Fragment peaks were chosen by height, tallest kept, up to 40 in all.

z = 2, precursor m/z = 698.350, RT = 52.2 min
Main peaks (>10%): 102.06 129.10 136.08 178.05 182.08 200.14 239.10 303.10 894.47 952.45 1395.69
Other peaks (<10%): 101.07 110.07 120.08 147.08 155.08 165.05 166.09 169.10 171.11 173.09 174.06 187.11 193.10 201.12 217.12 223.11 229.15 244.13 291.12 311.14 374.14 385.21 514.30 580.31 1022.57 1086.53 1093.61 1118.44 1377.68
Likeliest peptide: [+42.0106]-MEAKGGTVKAASGF (almost certain)
PTMs: acetylation on the N-terminus
Calculated monoisotopic mass: 1394.6864 Da
Backbone bonds with an ion: 7 of 13
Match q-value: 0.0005
Organism: Mus musculus
Stretches of unproven order: G5-V8, K9-S12
Fragment ions: y1 at 166.09; y2 at 223.11; y6 at 580.31; y10 at 894.47; y11 at 1022.57; y12 at 1093.61; b1 at 174.06; b2 at 303.10; b3 at 374.14; p at 1395.69; imm. E at 102.06; imm. F at 120.08

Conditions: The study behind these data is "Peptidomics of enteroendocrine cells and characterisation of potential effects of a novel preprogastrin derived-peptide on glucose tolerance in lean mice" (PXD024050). Source species: Mus musculus. The samples were not digested with a protease. Source instrument: Q Exactive.